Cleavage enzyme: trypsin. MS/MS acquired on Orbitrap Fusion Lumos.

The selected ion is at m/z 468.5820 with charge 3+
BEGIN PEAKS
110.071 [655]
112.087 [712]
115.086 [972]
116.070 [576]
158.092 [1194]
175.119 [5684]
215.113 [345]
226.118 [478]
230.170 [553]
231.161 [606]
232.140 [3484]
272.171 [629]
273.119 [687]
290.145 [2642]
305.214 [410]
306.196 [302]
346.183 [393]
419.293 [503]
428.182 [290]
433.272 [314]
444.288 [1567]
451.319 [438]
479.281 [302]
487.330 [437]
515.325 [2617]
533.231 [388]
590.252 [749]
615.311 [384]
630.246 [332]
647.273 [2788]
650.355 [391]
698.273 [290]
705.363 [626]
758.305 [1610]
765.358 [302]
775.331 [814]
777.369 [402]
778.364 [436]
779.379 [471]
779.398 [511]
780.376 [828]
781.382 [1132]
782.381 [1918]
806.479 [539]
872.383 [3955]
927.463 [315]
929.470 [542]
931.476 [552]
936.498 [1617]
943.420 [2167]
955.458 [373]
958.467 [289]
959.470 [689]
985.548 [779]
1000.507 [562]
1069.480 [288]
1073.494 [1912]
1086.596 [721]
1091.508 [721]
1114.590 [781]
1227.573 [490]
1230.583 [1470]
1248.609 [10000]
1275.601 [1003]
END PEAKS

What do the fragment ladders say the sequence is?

At charge 3+, a precursor m/z of 468.5820 gives a neutral mass of 1402.724 Da.

Start at 19.018 (water plus a proton) and follow the y series from the C-terminus:
y1 175.119: +156.101 = R
y2 290.145: +115.026 = D
y? 533.231: +243.086 = a gap consistent with D + Q, or E + N, or G + W
y? 590.252: +57.021 = G
y? 647.273: +57.021 = G
y? 775.331: +128.058 = Q
y? 872.383: +97.052 = P
y? 943.420: +71.037 = A
Remaining mass between the last y ion and MH+: 460.31 = R with the terminal +304.21

Start at 1.007 (a proton) and follow the b series from the N-terminus:
b? 985.548: +984.541 = an unresolved gap
b? 1114.590: +129.042 = E
Delta (MH+ - H2O - last b): 271.13 = a gap consistent with D + R

Across the two ladders, b 985.548 to the complement of y 533.231: 114.04 = tentatively N, or G + G

From these steps alone: (+304.21)-RAPQGG[gap 114.04]EDR.

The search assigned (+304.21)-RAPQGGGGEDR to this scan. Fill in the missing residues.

- GG: calculated 114.043, observed 114.04
Calculated mass 1402.724 Da; observed 1402.724 Da.

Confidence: 99%
Ion assignments:
* 112.09 = R-NH3 immonium
* 158.09 = y1-NH3
* 175.12 = y1
* 226.12 = int. PQ
* 231.16 = b1++
* 273.12 = y2-NH3
* 290.15 = y2
* 305.21 = whole tag
* 428.18 = y9-NH3++
* 515.33 = b2-NH3
* 533.23 = y5
* 590.25 = y6
* 615.31 = b10++
* 630.25 = y7-NH3
* 647.27 = y7
* 758.31 = y8-NH3
* 775.33 = y8
* 872.38 = y9
* 943.42 = y10
* 985.55 = b8
* 1086.60 = a9
* 1114.59 = b9